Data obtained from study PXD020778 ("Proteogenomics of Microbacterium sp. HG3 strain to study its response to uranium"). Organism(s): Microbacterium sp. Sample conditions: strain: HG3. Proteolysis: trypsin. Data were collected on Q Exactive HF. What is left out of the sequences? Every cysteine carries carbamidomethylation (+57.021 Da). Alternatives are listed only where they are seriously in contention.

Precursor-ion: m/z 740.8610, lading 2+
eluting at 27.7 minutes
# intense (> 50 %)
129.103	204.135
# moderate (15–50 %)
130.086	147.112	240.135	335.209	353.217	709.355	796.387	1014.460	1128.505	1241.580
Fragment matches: y1 +K = 147.112 | y2 +G = 204.135 | y6 = 709.355 | y7 +S = 796.387 | y9 +AM[Oxidation] = 1014.460 | y10 +N = 1128.505 | y11 +L = 1241.580 | b2 +[Gln->pyro-Glu]-QK = 240.135 | b3 +L = 353.217 | y1-H2O = 129.103 | y1-NH3 = 130.086 | b3-H2O = 335.209
Candidate: [Gln->pyro-Glu]-QKLNAM[Oxidation]STEFQGK, 0.99
Modifications: cyclisation to pyroglutamate on the N-terminus and oxidation on M6
Molecular formula: C63H101N17O22S
Theoretical neutral mass: 1479.7028 Da
Intensity explained: 100%
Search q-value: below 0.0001
Neutral mass: 1479.707 Da
Stretches of unproven order: Q1-K2, A5-M6, T8-Q11